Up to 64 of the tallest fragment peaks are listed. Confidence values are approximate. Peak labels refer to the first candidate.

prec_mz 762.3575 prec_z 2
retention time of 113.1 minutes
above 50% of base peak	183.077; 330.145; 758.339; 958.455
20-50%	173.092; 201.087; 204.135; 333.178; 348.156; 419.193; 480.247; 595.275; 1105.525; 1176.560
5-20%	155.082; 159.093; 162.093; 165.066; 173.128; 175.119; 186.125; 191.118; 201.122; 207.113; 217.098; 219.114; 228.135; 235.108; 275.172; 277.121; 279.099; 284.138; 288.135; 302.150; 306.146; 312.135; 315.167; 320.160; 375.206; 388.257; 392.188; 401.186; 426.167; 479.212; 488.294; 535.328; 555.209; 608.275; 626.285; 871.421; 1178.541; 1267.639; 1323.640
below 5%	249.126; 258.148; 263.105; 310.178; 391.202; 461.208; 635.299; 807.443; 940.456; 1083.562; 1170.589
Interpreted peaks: y2 +GK at 204.135 | y3 +E at 333.178 | y4 +F at 480.247 | y5 +D at 595.275 | y6 +Y at 758.339 | y7 +I at 871.421 | y8 +S at 958.455 | y9 +F at 1105.525 | y10 +A at 1176.560 | y11 +F at 1323.640 | b2 +(ac)-AS at 201.087 | b3 +F at 348.156 | b4 +A at 419.193 | y2-18 at 186.125 | y3-18 at 315.167 | b2-18 at 183.077 | b3-18 at 330.145 | b4-18 at 401.186 | a2 at 173.092 | a3 at 320.160 | a4 at 391.202 | SI-28 internal at 173.128 | FA-28 internal at 191.118 | SI internal at 201.122 | SF-28 internal at 207.113 | SF-18 internal at 217.098 | FA internal at 219.114 | SF internal at 235.108 | FE-28 internal at 249.126 | DF internal at 263.105 | FE internal at 277.121 | YD internal at 279.099 | SFA-18 internal at 288.135 | SFA internal at 306.146 | YDF internal at 426.167 | SIYD internal at 479.212 | YDFE internal at 555.209
Best hit: (ac)-ASFAFSIYDFEGK (90%)
Chemical formula: C73H98N14O22
Monoisotopic mass: 1522.6980 Da
Bonds covered: 10 of 12
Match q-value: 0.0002
Residues whose order the peaks leave open: A1-S2, G12-K13

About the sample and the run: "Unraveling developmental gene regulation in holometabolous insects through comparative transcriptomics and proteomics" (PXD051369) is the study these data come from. Material from Bombyx mori was analysed. Recorded for this sample: material: whole animal; time: pupa, day 3 post-pupation; stage: pupa. The protein sample was treated with trypsin for digestion. Spectra were acquired by HCD fragmentation; the instrument was Orbitrap Exploris 480.